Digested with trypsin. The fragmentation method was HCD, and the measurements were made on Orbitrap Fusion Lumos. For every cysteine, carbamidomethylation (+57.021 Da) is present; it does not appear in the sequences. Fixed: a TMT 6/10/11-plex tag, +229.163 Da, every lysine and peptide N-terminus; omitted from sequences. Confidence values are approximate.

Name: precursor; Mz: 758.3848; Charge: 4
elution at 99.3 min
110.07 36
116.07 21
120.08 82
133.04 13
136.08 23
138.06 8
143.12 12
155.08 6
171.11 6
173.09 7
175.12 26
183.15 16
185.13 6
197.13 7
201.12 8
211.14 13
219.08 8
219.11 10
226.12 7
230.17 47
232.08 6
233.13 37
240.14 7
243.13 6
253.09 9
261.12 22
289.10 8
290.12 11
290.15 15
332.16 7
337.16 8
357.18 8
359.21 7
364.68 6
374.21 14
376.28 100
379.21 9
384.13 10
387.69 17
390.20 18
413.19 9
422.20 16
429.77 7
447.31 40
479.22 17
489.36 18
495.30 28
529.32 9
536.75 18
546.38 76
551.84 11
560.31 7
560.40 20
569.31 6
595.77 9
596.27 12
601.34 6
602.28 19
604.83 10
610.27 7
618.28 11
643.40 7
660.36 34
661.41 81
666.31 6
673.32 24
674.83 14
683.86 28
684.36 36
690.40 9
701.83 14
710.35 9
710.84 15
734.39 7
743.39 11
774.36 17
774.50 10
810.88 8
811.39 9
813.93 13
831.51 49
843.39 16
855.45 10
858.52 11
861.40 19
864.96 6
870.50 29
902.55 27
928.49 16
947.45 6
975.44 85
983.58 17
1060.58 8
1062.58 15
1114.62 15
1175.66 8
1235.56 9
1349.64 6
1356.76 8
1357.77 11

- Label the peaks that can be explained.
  {"y1": 376.28, "b7": 975.44, "imm F": 120.08, "y4": 661.41, "y3": 546.38, "y6": 831.51, "cleaved tag": 230.17, "y7": 902.55, "b4": 673.32, "imm Y": 136.08, "b3": 602.28, "b6": 861.40, "y2": 489.36, "b1": 390.20, "b5": 774.36, "b6-H2O": 843.39, "int AFA": 290.15, "y8": 1062.58, "int PYL": 374.21, "imm C(cam)": 133.04, "int AAM[+15.9949]": 290.12, "y5": 774.50, "b9": 1235.56, "int CAG": 289.10, "y9": 1175.66, "int AGID": 357.18, "int AM[+15.9949]L": 332.16, "y4-H2O": 643.40, "a7": 947.45}

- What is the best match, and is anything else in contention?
  CPDATSNPYLAFAAM[+15.9949]LCAGIDGIK
Confidence: almost certain

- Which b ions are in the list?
  b1, b3, b4, b5, b6, b7 and b9.

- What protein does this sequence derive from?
  Glutamine synthetase (Synpcc7942_2156, Q31L83), residues 364 to 387; the same sequence is also encoded elsewhere (other genes: 2).

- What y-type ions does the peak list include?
  y1, y2, y3, y4, y5, y6, y7, y8 and y9.

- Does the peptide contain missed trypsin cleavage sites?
  Count: 0.